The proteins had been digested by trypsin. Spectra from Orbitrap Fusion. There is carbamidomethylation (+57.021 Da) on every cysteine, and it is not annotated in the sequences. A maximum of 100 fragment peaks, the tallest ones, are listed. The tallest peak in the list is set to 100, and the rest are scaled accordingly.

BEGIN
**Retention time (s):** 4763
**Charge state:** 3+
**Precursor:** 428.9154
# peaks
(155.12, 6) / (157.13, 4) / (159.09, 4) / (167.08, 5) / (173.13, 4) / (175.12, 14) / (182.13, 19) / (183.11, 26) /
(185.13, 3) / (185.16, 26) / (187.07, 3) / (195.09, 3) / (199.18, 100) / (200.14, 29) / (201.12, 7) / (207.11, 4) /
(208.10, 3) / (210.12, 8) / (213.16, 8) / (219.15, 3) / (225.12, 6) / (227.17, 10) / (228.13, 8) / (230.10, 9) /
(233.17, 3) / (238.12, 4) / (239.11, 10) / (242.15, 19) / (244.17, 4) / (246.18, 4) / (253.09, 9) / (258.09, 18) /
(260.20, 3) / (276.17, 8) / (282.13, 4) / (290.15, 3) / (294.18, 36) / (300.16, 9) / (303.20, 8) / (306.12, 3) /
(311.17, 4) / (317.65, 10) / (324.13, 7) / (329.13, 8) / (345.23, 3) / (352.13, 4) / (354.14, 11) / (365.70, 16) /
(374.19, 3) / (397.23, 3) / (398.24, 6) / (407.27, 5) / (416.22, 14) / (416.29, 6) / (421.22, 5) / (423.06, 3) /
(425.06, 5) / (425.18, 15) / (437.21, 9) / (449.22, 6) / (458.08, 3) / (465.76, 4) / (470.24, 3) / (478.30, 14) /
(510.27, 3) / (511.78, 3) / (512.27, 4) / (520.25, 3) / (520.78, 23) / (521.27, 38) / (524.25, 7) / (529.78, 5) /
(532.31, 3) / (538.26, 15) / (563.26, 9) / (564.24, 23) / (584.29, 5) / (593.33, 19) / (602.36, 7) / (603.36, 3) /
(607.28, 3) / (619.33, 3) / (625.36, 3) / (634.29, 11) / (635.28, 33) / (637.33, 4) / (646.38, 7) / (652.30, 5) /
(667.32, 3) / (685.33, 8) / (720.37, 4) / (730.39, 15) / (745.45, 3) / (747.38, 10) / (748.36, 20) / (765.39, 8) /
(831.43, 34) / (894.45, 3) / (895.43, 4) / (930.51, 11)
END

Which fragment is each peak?
294.18 y2 | 407.27 y3 | 478.30 y4 | 593.33 y5 | 730.39 y6 | 365.70 y6²⁺ | 831.43 y7 | 416.22 y7²⁺ | 930.51 y8 | 465.76 y8²⁺ | 529.78 y9²⁺ | 227.17 b2 | 276.17 y2-H2O | 520.78 y9-H2O²⁺ | 521.27 y9-NH3²⁺ | 199.18 a2 | 300.16 internal-DAL | 324.13 internal-HDA | 354.14 internal-THD | 425.18 internal-THDA | 437.21 internal-HDAL

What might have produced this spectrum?
LIQVTHDALFK
Probability: 99%

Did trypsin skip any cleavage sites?
No site was missed.